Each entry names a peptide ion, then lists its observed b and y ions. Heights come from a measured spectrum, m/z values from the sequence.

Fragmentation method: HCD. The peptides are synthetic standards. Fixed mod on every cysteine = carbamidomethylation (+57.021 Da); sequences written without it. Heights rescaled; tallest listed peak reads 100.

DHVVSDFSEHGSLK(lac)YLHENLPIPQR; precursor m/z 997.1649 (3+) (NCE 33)
175.119   38 y_1
253.093   100 b_2
352.162   65 b_3
400.230   27 y_3
610.367   22 y_5
723.451   11 y_6
837.494   26 y_7
987.531   14 y_16++
1103.596   19 y_9
1226.616   15 y_20++
1270.132   18 y_21++
1369.201   18 y_23++

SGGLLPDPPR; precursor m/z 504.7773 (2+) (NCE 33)
145.061   3 b_2
175.119   16 y_1
202.082   18 b_3
272.172   4 y_2
291.156   9 y_5++
315.166   24 b_4
347.698   2 y_6++
369.224   100 y_3
428.250   5 b_5
484.251   1 y_4
581.304   32 y_5
694.388   11 y_6
864.494   1 y_8

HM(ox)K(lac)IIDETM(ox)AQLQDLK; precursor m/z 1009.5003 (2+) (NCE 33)
147.113   76 y_1
260.197   76 y_2
285.102   100 b_2
375.224   22 y_3
485.218   49 b_3
503.282   28 y_4
598.302   46 b_4
616.366   40 y_5
711.386   40 b_5
815.462   30 y_7
826.413   34 b_6
955.455   23 b_7
1192.588   16 y_10
1307.615   33 y_11
1420.699   23 y_12

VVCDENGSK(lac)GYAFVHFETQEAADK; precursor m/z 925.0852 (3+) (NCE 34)
147.113   42 y_1
199.144   32 b_2
262.140   31 y_2
333.177   27 y_3
404.214   45 y_4
533.257   13 y_5
588.270   28 y_10++
637.804   12 y_11++
661.315   10 y_6
711.338   8 y_12++
746.857   9 y_13++
762.363   33 y_7
799.861   18 b_14++
828.389   8 y_14++
856.899   34 y_15++
891.405   28 y_8
956.957   26 y_16++
1028.984   32 y_18++
1038.474   53 y_9
1086.006   20 y_19++
1150.527   19 y_20++
1175.533   100 y_10
1274.601   36 y_11
1421.670   16 y_12
1492.707   28 y_13
1712.792   20 y_15

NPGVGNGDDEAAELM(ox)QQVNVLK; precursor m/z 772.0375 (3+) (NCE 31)
147.113   100 y_1
212.103   30 b_2
237.158   4 y_4++
260.197   83 y_2
269.124   26 b_3
359.265   14 y_3
368.193   19 b_4
473.308   53 y_4
488.268   9 y_8++
539.257   10 b_6
544.810   7 y_9++
572.377   37 y_5
596.279   1 b_7
644.850   1 y_11++
680.369   8 y_12++
700.435   19 y_6
711.306   14 b_8
802.403   1 y_14++
826.333   29 b_9
828.494   37 y_7
859.917   4 y_15++
888.428   5 y_16++
945.449   2 y_17++
955.375   49 b_10
975.529   37 y_8
1026.412   41 b_11
1088.613   29 y_9
1097.449   37 b_12
1100.531   1 y_21++
1217.656   24 y_10
1226.492   37 b_13
1288.693   6 y_11
1339.576   7 b_14
1359.730   3 y_12

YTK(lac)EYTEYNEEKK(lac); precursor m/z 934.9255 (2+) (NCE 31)
219.134   56 y_1
265.118   19 b_2
347.229   77 y_2
465.234   52 b_3
476.271   11 y_3
494.219   19 b_7++
594.277   44 b_4
605.314   16 y_4
719.357   46 y_5
757.340   4 b_5
802.870   6 y_11++
858.388   7 b_6
882.420   63 y_6
987.431   7 b_7
1011.463   38 y_7
1112.511   56 y_8
1275.574   100 y_9
1404.617   52 y_10
1604.733   5 y_11
1650.717   3 b_12